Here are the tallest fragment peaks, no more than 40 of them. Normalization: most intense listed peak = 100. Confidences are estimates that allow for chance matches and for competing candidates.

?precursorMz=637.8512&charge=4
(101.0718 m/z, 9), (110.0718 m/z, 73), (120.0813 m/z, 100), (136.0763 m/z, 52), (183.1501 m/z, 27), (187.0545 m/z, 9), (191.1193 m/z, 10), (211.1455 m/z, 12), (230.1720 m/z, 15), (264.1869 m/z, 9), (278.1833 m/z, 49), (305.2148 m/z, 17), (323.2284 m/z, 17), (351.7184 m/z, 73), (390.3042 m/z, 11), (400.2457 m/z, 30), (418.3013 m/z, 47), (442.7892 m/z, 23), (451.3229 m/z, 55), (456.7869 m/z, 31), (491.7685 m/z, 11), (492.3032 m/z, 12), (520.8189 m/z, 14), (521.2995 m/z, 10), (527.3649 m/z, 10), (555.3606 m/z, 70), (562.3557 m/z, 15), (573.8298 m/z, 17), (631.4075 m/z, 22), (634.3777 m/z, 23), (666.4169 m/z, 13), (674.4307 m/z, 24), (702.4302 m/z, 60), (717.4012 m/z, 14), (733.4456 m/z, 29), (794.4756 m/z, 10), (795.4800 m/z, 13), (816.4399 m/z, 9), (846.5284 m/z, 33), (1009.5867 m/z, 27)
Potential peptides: {"[TMTpro]-ESLVLYHWTQSFSSQK[TMTpro]": "99%"}
Modified residues: a TMTpro tag on the N-terminus and a TMTpro tag on K16 | Error: +5.4 ppm | Share of listed intensity explained: 45% | Cleavages seen: 9 of 15 | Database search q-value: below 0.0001 | Protein match: Ganglioside-induced differentiation-associated protein 1-like 1 (Gdap1l1, Q8VE33) | Location: 45-60 | Species: Mus musculus | Measured neutral mass: 2547.376 Da | Order not fixed by the main ion series: E1-S2, W8-T9, Q10-S13, S14-Q15
Interpreted peaks: 120.0813 [immonium F] | 110.0718 [immonium H] | 451.3229 [y1+] | 136.0763 [immonium Y] | 846.5284 [b5+] | 733.4456 [b4+] | 1009.5867 [b6+] | 634.3777 [b3+] | 573.8298 [b7++] | 305.2148 [tag ion] | 562.3557 [y2-NH3+] | 717.4012 [b9++] | 666.4169 [y3+] | 521.2995 [b2+] | 816.4399 [b11-NH3++] | 101.0718 [immonium Q]

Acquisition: The sample under study is from Mus musculus. Recorded for this sample: material: medial prefrontal cortex. The proteins underwent trypsin digestion. Acquired on Orbitrap Fusion Lumos.